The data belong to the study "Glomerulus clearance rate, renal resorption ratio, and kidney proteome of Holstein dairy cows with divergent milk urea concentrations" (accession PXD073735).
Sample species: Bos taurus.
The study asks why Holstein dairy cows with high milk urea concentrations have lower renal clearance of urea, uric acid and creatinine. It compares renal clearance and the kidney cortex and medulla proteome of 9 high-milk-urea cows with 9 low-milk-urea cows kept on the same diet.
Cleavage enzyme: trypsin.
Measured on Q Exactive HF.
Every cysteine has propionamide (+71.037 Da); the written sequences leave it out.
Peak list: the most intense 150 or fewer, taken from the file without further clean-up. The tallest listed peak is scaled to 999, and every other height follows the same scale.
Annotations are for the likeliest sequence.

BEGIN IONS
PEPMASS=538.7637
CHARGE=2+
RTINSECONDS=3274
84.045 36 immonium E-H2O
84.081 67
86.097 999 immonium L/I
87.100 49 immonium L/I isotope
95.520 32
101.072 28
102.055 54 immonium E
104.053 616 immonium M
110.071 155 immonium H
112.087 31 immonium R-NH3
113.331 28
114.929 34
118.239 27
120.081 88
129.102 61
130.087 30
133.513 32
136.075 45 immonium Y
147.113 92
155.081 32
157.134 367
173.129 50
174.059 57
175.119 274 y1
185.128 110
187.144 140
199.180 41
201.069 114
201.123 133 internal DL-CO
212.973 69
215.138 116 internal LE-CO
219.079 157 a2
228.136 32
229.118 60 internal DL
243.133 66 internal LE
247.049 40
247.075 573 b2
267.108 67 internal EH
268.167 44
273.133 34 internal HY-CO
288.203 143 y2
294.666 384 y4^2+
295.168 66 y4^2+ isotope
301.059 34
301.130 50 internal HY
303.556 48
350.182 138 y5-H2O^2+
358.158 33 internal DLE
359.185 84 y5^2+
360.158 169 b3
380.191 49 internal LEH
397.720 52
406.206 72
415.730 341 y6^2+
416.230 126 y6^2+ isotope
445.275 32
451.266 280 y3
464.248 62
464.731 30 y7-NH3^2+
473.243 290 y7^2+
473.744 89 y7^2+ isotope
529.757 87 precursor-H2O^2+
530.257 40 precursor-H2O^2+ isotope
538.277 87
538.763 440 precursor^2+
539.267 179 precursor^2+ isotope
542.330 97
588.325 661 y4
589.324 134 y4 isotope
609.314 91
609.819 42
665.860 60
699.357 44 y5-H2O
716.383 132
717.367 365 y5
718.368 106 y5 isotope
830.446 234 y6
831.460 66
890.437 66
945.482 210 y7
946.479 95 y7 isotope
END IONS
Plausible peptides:
#1 MDLEHYLR (0.99)
Mods: none | Chemical formula: C47H73N13O14S | Error: +0.7 ppm | Matched intensity: 77% | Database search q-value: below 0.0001 | Taxon: Bos taurus | Neutral mass: 1075.513 Da | Stretches of unproven order: none